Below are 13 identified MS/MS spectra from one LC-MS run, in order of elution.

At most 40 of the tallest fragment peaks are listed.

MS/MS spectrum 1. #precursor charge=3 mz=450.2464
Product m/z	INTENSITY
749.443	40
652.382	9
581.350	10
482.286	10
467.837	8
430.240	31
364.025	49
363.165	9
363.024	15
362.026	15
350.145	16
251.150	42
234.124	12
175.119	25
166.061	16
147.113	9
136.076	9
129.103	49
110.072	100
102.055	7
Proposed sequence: IHPDHPAVIHGR (prob. 99%)
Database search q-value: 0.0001
Taxon: Paracoccus denitrificans
Residues whose order the peaks leave open: I1-H2, P3-H5, I9-G11
Peak labels: {"110.072": "immonium H", "251.150": "b(2)+", "749.443": "y(7)+", "175.119": "y(1)+", "350.145": "HPD internal", "482.286": "y(4)+", "581.350": "y(5)+", "652.382": "y(6)+"}

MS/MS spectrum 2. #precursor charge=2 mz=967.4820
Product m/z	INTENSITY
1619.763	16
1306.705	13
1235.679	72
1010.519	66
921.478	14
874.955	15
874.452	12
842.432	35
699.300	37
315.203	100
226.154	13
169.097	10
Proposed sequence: ADSGPAEAPKPAPSQSQPAK (prob. 90%)
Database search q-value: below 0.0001
Taxon: Paracoccus denitrificans
Residues whose order the peaks leave open: A1-D2, S3-E7, P9-K10, P11-A12, P13-Q17, P18-K20
Peak labels: {"315.203": "y(3)+", "1235.679": "y(12)+", "1010.519": "y(10)+", "699.300": "b(8)+", "842.432": "y(8)+", "1619.763": "b(17)+", "874.955": "y(18)++ M+1", "1306.705": "y(13)+", "226.154": "PK internal", "874.452": "y(18)++", "169.097": "PA internal"}

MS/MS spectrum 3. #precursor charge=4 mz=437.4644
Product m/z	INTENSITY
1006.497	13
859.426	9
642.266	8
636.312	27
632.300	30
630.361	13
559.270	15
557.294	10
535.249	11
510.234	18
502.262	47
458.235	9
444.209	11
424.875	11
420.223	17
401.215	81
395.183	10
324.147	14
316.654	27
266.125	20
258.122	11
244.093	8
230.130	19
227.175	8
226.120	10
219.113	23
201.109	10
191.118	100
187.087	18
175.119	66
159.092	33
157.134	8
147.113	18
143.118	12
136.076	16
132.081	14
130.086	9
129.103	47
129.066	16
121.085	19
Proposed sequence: AFAWHQFNDKTPER (prob. 99%)
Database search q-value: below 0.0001
Taxon: Paracoccus denitrificans
Residues whose order the peaks leave open: A3-W4, H5-Q6, N8-D9, P12-E13
Peak labels: {"191.118": "a(2)+", "401.215": "y(3)+", "175.119": "y(1)+", "502.262": "y(4)+", "159.092": "immonium W", "636.312": "y(10)++", "219.113": "b(2)+", "266.125": "HQ internal", "230.130": "AW-CO internal", "559.270": "y(13)+++", "324.147": "WH internal", "1006.497": "y(8)+", "630.361": "y(5)+", "258.122": "AW internal", "395.183": "AWH internal", "201.109": "y(3)++", "859.426": "y(7)+"}

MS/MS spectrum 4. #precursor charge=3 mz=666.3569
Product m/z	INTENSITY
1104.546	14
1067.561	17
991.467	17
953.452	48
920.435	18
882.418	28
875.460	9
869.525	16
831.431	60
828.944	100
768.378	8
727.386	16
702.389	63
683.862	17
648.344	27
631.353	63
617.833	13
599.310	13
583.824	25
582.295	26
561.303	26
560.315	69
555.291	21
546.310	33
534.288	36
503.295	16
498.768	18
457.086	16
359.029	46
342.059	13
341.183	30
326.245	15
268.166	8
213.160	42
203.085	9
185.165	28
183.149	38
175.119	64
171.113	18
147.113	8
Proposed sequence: KPDPRPYAAAVEAAGGTVAR (prob. 90%)
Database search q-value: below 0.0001
Taxon: Paracoccus denitrificans
Residues whose order the peaks leave open: K1-D3, P4-A9, G16-A19
Peak labels: {"828.944": "y(17)++", "560.315": "y(6)+", "175.119": "y(1)+", "702.389": "y(8)+", "631.353": "y(7)+", "831.431": "y(9)+", "534.288": "b(10)++", "341.183": "b(3)+", "648.344": "b(12)++", "583.824": "b(11)++", "171.113": "AV internal", "498.768": "b(9)++", "1067.561": "b(10)+", "683.862": "b(13)++", "503.295": "y(5)+"}

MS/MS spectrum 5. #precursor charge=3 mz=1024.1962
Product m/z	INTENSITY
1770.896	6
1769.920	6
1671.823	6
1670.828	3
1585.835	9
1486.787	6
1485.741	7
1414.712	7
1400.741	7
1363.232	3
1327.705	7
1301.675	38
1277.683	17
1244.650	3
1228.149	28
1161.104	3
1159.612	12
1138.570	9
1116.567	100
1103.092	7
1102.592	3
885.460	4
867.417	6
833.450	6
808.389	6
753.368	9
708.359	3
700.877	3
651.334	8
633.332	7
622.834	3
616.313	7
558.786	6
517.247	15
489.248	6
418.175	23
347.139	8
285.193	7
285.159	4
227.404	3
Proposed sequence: MSQAVVHNGTIYLAGQVGKPGETVTQQTR (prob. 99%)
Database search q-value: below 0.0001
Taxon: Paracoccus denitrificans
Residues whose order the peaks leave open: M1-Q3, G9-I11, Y12-L13, G15-Q16, P20-E22, T23-V24, T25-R29
Peak labels: {"1116.567": "y(10)+", "1301.675": "y(12)+", "1228.149": "y(23)++", "418.175": "b(4)+", "1277.683": "y(24)++", "517.247": "b(5)+", "1159.612": "y(22)++", "753.368": "b(7)+", "1138.570": "b(11)+", "1585.835": "y(15)+", "347.139": "b(3)+", "651.334": "y(12)++", "1400.741": "y(13)+", "1485.741": "b(14)+", "616.313": "b(6)+", "285.193": "VGK internal", "633.332": "y(5)+", "1414.712": "b(13)+", "1103.092": "y(21)++ M+1", "489.248": "a(5)+", "1769.920": "b(17)+", "867.417": "b(8)+", "558.786": "y(10)++", "833.450": "y(7)+", "885.460": "b(17)++", "622.834": "y(11)++", "1102.592": "y(21)++", "700.877": "y(13)++", "1670.828": "b(16)+", "1244.650": "y(11)+", "1161.104": "b(23)-H2O++"}

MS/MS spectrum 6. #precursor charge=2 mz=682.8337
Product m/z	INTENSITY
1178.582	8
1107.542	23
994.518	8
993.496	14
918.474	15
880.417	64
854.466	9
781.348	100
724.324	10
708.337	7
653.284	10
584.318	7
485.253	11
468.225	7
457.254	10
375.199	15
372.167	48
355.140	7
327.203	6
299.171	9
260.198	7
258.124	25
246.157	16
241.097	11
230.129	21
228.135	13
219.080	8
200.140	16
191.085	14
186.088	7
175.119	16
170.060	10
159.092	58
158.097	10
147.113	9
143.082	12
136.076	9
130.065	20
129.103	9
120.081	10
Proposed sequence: WANLVGAYDEAR (prob. 99%)
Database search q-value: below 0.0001
Residues whose order the peaks leave open: Y8-D9
Peak labels: {"781.348": "y(7)+", "880.417": "y(8)+", "159.092": "immonium W", "372.167": "b(3)+", "258.124": "b(2)+", "1107.542": "y(10)+", "230.129": "a(2)+", "200.140": "NL-CO internal", "175.119": "y(1)+", "246.157": "y(2)+", "375.199": "y(3)+", "993.496": "y(9)+", "228.135": "NL internal", "485.253": "b(4)+", "724.324": "y(6)+", "653.284": "y(5)+", "457.254": "a(4)+", "299.171": "ANL internal", "136.076": "immonium Y", "1178.582": "y(11)+", "355.140": "b(3)-NH3+", "468.225": "b(4)-NH3+", "584.318": "b(5)+", "186.088": "AN internal", "327.203": "NLV internal"}

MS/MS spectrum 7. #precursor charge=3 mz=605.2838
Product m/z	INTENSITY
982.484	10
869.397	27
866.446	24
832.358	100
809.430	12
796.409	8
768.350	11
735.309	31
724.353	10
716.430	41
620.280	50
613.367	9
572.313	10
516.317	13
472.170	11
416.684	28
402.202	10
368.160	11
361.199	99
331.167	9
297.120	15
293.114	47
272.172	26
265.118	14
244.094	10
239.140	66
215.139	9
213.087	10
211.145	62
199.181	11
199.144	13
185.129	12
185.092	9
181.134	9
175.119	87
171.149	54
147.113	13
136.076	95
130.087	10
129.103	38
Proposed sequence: TPPHC(+57.02)LYLPDGSDWR (prob. 90%)
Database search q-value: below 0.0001
Taxon: Paracoccus denitrificans
Residues whose order the peaks leave open: T1-Y7, G11-D13
Peak labels: {"832.358": "y(7)+", "361.199": "y(2)+", "136.076": "immonium Y", "175.119": "y(1)+", "211.145": "LP internal", "620.280": "y(5)+", "735.309": "y(6)+", "416.684": "y(7)++", "869.397": "b(7)+", "368.160": "y(6)++", "472.170": "PDGSD internal", "768.350": "PPHC(+57.02)LY internal", "982.484": "b(8)+", "213.087": "PD internal", "185.092": "PD-CO internal"}

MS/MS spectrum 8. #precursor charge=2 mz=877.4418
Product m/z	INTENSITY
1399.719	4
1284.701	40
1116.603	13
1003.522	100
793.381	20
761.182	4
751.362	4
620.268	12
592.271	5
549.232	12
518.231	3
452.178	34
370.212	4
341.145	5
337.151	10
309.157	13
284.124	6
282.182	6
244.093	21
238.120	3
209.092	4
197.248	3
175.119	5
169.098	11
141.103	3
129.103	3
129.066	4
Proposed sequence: EPGADPALPLPEYQTR (prob. 90%)
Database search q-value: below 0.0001
Taxon: Paracoccus denitrificans
Residues whose order the peaks leave open: E1-G3, P6-A7, P9-L10, P11-T15
Peak labels: {"1003.522": "y(8)+", "1284.701": "y(11)+", "452.178": "b(5)-H2O+", "244.093": "GAD internal", "793.381": "y(6)+", "1116.603": "y(9)+", "549.232": "b(6)-H2O+", "620.268": "b(7)-H2O+", "169.098": "PA internal", "337.151": "b(4)-H2O+", "284.124": "b(3)+", "282.182": "PAL internal", "341.145": "PGAD internal", "175.119": "y(1)+", "209.092": "b(2)-H2O+", "1399.719": "y(12)+", "751.362": "b(8)+", "129.066": "GA internal", "141.103": "PA-CO internal"}

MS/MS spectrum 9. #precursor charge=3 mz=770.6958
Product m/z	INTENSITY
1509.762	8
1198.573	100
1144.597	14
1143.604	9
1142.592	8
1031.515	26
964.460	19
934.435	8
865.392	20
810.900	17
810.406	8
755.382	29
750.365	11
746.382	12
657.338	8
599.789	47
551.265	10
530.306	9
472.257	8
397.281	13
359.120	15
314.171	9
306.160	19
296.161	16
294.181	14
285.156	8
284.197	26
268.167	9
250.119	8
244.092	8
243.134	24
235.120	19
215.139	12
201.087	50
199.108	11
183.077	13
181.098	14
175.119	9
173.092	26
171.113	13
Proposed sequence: EALEDDQPTIPHVDIMAEMR (prob. 99%)
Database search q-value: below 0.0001
Taxon: Paracoccus denitrificans
Residues whose order the peaks leave open: E1-A2, D5-Q7, P8-I10, I15-E18
Peak labels: {"1198.573": "y(10)+", "201.087": "b(2)+", "599.789": "y(10)++", "755.382": "y(13)++", "173.092": "a(2)+", "243.134": "LE internal", "865.392": "y(7)+", "964.460": "y(8)+", "235.120": "PH internal", "306.160": "y(2)+", "810.900": "y(14)-NH3++", "296.161": "b(3)-H2O+", "359.120": "DDQ internal", "181.098": "PT-H2O internal", "183.077": "b(2)-H2O+", "171.113": "PT-CO internal", "746.382": "y(13)-H2O++", "215.139": "TI internal", "199.108": "PT internal", "750.365": "y(6)+", "551.265": "y(9)++", "175.119": "y(1)+", "314.171": "b(3)+", "1509.762": "y(13)+", "244.092": "DQ internal", "934.435": "y(16)++", "810.406": "y(14)-H2O++"}

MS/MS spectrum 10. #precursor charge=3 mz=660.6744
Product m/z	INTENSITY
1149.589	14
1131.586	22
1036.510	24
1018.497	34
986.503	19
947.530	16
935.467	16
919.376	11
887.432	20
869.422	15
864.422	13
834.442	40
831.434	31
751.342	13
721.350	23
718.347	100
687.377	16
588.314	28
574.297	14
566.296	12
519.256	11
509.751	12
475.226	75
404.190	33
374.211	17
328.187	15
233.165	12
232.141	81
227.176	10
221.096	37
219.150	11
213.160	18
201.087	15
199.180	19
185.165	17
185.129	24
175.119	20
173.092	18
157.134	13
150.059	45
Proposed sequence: AEQDVHALATLLGSVAGDGR (prob. 99%)
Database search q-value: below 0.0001
Taxon: Paracoccus denitrificans
Residues whose order the peaks leave open: A1-E2, Q3-A7, G13-S14, G17-D18
Peak labels: {"718.347": "y(8)+", "232.141": "y(2)+", "475.226": "y(5)+", "1018.497": "b(10)-H2O+", "404.190": "y(4)+", "831.434": "y(9)+", "185.129": "AL internal", "1036.510": "b(10)+", "1131.586": "b(11)-H2O+", "175.119": "y(1)+", "199.180": "LL-CO internal", "173.092": "a(2)+", "935.467": "b(9)+", "201.087": "b(2)+", "574.297": "y(6)+", "1149.589": "b(11)+", "864.422": "b(8)+", "751.342": "b(7)+", "157.134": "AL-CO internal", "509.751": "b(10)-H2O++", "566.296": "b(11)-H2O++", "227.176": "LL internal"}

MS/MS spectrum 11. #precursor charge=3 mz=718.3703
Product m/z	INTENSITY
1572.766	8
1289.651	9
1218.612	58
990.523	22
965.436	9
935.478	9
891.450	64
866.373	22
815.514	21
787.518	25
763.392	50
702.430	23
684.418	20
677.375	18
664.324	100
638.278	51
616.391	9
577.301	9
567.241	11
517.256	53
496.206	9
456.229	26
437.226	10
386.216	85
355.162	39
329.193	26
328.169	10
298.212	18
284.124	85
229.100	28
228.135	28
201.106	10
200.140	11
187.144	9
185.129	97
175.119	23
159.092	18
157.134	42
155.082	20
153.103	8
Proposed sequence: ALIPADPDAAPMVQVFMGPGR (prob. 99%)
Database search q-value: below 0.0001
Taxon: Paracoccus denitrificans
Residues whose order the peaks leave open: A1-L2, P4-D6, P7-A9, P11-M12, P19-G20
Peak labels: {"664.324": "y(6)+", "185.129": "b(2)+", "284.124": "PAD internal", "386.216": "y(4)+", "891.450": "y(8)+", "1218.612": "y(11)+", "517.256": "y(5)+", "763.392": "y(7)+", "157.134": "a(2)+", "355.162": "PDAA internal", "229.100": "PM internal", "228.135": "VQ internal", "329.193": "y(3)+", "456.229": "PMVQ internal", "175.119": "y(1)+", "990.523": "y(9)+", "155.082": "GP internal", "298.212": "b(3)+", "200.140": "VQ-CO internal", "567.241": "PADPDA internal", "201.106": "PM-CO internal", "328.169": "PMV internal", "935.478": "b(10)+", "1289.651": "y(12)+", "496.206": "PADPD internal", "1572.766": "y(15)+"}

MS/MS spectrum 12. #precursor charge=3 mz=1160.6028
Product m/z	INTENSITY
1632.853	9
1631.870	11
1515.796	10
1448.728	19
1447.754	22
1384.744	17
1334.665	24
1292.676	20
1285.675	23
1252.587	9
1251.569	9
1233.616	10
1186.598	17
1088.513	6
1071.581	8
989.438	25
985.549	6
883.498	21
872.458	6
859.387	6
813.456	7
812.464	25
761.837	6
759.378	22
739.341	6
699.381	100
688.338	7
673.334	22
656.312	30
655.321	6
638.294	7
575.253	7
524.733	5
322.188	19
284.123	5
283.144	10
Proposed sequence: TMAANLAPGTPLIAETGGLNAMVVDSTALPEQAVR (prob. 90%)
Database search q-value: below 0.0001
Taxon: Paracoccus denitrificans
Residues whose order the peaks leave open: T1-A7, P8-A21, S26-T27, P30-R35
Peak labels: {"699.381": "y(6)+", "656.312": "b(7)-NH3+", "812.464": "y(7)+", "1285.675": "y(12)+", "673.334": "b(7)+", "883.498": "y(8)+", "1384.744": "y(13)+", "1186.598": "y(11)+", "1515.796": "y(14)+", "1071.581": "y(10)+", "655.321": "b(7)-H2O+"}

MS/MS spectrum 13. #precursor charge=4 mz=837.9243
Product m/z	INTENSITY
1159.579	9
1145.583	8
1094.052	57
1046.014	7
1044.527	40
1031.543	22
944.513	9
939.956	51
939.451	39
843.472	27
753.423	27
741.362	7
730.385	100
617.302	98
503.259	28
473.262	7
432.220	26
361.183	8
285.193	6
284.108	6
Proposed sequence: AGAIFDAIADHGVTHLC(+57.02)GAPIVMSTLLNAAADR (prob. 90%)
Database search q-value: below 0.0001
Taxon: Paracoccus denitrificans
Residues whose order the peaks leave open: A1-A19, P20-I21, A31-R33
Peak labels: {"730.385": "y(7)+", "617.302": "y(6)+", "1094.052": "b(22)++", "939.956": "b(19)++ M+1", "1044.527": "b(21)++", "939.451": "b(19)++", "503.259": "y(5)+", "843.472": "y(8)+", "432.220": "y(4)+", "1031.543": "y(10)+", "944.513": "y(9)+", "1159.579": "b(23)++", "361.183": "y(3)+", "1145.583": "y(11)-NH3+"}

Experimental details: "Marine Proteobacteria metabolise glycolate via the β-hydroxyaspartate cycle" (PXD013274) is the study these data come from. Sample source (organism): Paracoccus denitrificans PD1222. Sample conditions: strain: PD1222; material: cells; time: mid-exponential phase; extract: SDS lysate, tryptic peptides (SP3). Protease used: trypsin. The mass spectrometer used for acquisition was Q Exactive.